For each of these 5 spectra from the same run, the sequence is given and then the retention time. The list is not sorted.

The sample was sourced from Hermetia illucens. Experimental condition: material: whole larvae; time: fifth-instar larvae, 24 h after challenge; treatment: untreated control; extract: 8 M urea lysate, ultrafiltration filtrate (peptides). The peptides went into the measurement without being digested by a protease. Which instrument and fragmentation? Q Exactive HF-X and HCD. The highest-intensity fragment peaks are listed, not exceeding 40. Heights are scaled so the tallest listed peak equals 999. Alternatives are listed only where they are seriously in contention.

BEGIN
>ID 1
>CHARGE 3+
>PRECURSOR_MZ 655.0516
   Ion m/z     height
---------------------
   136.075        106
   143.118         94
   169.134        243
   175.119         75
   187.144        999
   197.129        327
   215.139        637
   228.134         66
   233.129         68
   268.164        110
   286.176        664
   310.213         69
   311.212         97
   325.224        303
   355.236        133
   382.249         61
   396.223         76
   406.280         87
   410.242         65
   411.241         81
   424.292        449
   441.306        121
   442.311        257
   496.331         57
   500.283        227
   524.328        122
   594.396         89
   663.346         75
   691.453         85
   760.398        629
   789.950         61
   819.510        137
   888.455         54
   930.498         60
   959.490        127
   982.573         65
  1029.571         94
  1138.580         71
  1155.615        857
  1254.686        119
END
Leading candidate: TIAVPVKVPVAQPYPVER
Est. probability: 99%
Assignments: 175.12 y1+, 500.28 y4+, 663.35 y5+, 760.40 y6+, 888.46 y7+, 959.49 y8+, 1155.62 y10+, 1254.69 y11+, 789.95 y14++, 215.14 b2+, 286.18 b3+, 355.24 b7++, 1138.58 y10-NH3+, 197.13 b2-H2O+, 268.16 b3-H2O+, 691.45 b7-H2O+, 187.14 a2+, 325.22 internal PVK, 396.22 internal PVAQ, 424.29 internal VPVK, 136.08 Y immonium
RT: 60.1 min

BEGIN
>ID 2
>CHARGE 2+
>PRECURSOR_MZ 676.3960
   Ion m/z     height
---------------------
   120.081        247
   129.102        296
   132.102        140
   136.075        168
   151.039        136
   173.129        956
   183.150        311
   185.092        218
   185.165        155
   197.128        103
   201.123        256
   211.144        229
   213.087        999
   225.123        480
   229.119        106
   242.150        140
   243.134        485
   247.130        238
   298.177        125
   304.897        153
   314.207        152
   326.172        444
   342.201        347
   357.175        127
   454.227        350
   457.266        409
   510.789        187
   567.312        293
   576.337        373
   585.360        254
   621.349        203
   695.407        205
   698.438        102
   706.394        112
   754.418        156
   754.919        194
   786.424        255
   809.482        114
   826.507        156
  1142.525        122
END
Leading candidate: SLPDIQLKPIDL
Est. probability: 99%
Assignments: 132.10 y1+, 247.13 y2+, 457.27 y4+, 585.36 y5+, 698.44 y6+, 826.51 y7+, 576.34 y10++, 201.12 b2+, 298.18 b3+, 229.12 y2-H2O+, 342.20 y3-H2O+, 809.48 y7-NH3+, 173.13 a2+, 326.17 internal LPD, 357.18 internal DIQ, 454.23 internal PDIQ, 567.31 internal PDIQL, 695.41 internal PDIQLK
RT: 70.5 min

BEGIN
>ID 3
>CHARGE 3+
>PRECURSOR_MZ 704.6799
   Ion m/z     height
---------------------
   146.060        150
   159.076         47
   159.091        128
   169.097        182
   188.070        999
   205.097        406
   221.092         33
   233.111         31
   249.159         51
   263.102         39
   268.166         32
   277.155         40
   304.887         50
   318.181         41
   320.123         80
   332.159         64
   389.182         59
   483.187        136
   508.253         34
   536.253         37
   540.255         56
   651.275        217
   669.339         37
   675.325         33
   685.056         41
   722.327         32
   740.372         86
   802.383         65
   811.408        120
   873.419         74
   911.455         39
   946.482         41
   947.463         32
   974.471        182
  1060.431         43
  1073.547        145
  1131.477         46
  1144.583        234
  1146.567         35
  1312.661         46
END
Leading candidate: SALPYHAAYVAPAYGFDLW
Est. probability: 99%
Assignments: 205.10 y1+, 318.18 y2+, 159.08 b2+, 669.34 b6+, 740.37 b7+, 811.41 b8+, 974.47 b9+, 1073.55 b10+, 1144.58 b11+, 1312.66 b13+, 946.48 a9+, 268.17 internal VAP, 320.12 internal GFD, 332.16 internal PAY, 389.18 internal PAYG, 483.19 internal YGFD, 536.25 internal PAYGF, 540.26 internal PYHAA, 651.28 internal PAYGFD, 159.09 W immonium
RT: 74.9 min

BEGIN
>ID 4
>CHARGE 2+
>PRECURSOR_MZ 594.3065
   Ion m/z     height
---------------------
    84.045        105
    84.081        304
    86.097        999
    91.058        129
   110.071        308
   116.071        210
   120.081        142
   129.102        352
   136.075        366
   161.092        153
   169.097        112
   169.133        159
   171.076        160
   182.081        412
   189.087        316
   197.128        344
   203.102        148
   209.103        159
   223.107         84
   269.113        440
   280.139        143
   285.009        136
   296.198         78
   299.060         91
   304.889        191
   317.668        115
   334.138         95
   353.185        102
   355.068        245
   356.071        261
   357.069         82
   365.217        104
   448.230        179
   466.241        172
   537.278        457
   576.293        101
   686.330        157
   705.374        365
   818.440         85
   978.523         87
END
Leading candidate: AAHSVAPAITSY
Est. probability: 99%
Assignments: 182.08 y1+, 269.11 y2+, 280.14 b3+, 466.24 b5+, 537.28 b6+, 317.67 b7++, 705.37 b8+, 353.19 b8++, 818.44 b9+, 448.23 b5-H2O+, 161.09 internal TS-CO, 169.10 internal AP, 171.08 internal TS-H2O, 189.09 internal TS, 209.10 internal AH, 86.10 L/I immonium, 110.07 H immonium, 136.08 Y immonium
RT: 35.5 min

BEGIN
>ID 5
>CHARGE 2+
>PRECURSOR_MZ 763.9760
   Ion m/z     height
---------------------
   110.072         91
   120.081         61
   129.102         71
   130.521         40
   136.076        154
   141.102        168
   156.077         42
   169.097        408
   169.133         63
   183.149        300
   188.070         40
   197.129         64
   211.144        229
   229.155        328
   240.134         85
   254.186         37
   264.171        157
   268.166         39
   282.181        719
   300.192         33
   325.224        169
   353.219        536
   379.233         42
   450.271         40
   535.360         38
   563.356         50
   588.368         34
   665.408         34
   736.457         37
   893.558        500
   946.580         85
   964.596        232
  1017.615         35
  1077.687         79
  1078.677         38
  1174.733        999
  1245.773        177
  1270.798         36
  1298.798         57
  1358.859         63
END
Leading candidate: APIAPIAPVARVAAPL
Est. probability: 99%
Assignments: 229.16 y2+, 300.19 y3+, 893.56 y9+, 964.60 y10+, 1077.69 y11+, 1174.73 y12+, 1245.77 y13+, 1358.86 y14+, 169.10 b2+, 282.18 b3+, 353.22 b4+, 450.27 b5+, 563.36 b6+, 1298.80 b14+, 211.14 y2-H2O+, 264.17 b3-H2O+, 141.10 a2+, 254.19 a3+, 325.22 a4+, 535.36 a6+, 1270.80 a14+, 169.13 internal PV-CO, 197.13 internal PV, 240.13 internal AAP, 268.17 internal APV, 379.23 internal PIAP
RT: 68.8 min